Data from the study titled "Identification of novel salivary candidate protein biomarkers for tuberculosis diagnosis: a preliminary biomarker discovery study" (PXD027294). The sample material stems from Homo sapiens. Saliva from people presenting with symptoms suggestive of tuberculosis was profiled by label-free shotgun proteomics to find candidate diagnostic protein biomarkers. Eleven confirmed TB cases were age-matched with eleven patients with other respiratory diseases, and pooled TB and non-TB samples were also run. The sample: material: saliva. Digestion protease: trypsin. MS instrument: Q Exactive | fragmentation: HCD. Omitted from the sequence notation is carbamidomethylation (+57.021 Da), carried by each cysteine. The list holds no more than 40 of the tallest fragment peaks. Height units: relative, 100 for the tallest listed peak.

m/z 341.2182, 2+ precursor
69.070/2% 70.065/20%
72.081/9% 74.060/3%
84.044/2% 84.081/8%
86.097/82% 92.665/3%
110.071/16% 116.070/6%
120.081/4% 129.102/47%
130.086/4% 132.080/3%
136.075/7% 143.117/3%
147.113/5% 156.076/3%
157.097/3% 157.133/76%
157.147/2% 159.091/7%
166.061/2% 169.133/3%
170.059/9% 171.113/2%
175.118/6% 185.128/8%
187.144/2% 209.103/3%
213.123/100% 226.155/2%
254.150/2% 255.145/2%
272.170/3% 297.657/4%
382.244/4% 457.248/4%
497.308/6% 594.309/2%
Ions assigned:
116.070 → y(1) +P
213.123 → y(2) +P
497.308 → y(5) +GVK
185.128 → b(2) +AI
226.155 → b(5)-H2O 2+
157.133 → a(2)
129.102 → internal-GV-CO
143.117 → internal-IG-CO
157.097 → internal-GV
171.113 → internal-IG
382.244 → internal-GVKP
70.065 → imm. P
72.081 → imm. V
84.081 → imm. K-NH3
86.097 → imm. L/I
Candidate: AIGVKPP - 0.65; else anything else - 0.35